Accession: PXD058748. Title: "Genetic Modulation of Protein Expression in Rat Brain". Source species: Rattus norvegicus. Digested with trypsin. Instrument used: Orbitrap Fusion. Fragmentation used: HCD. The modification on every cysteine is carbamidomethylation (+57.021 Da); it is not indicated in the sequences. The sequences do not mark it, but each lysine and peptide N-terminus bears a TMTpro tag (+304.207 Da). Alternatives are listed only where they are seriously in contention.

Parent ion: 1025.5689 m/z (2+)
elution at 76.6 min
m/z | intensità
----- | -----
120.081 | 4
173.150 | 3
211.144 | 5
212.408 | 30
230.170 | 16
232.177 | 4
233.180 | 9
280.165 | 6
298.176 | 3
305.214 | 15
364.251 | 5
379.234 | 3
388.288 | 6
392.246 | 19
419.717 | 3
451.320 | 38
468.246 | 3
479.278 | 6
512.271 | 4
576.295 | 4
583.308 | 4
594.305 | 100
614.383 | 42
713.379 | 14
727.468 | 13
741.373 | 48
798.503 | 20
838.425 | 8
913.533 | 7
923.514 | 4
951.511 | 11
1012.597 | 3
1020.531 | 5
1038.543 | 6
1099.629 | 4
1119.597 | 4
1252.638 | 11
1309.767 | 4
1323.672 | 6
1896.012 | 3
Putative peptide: SSDFPLSVDAIYK, probability 99%
Modifications: only the fixed ones; Formula: C82[13C]14H150N16[15N]4O28; Precursor mass error: -2.3 ppm; Backbone bonds with an ion: 12 of 12; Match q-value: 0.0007; Neutral mass: 2049.123 Da; Stretches of unproven order: none
Peaks accounted for:
120.081	imm(F)
211.144	internal PL
280.165	internal PLS-H2O
298.176	internal PLS
305.214	tag ion
364.251	a1
392.246	b1
451.320	y1
479.278	b2
512.271	internal PLSVD
576.295	b3-H2O
583.308	internal PLSVDA
594.305	b3
614.383	y2
713.379	a4
727.468	y3
741.373	b4
798.503	y4
838.425	b5
913.533	y5
923.514	a6
951.511	b6
1012.597	y6
1020.531	b7-H2O
1038.543	b7
1099.629	y7
1119.597	b8-H2O
1252.638	b9
1309.767	y9
1323.672	b10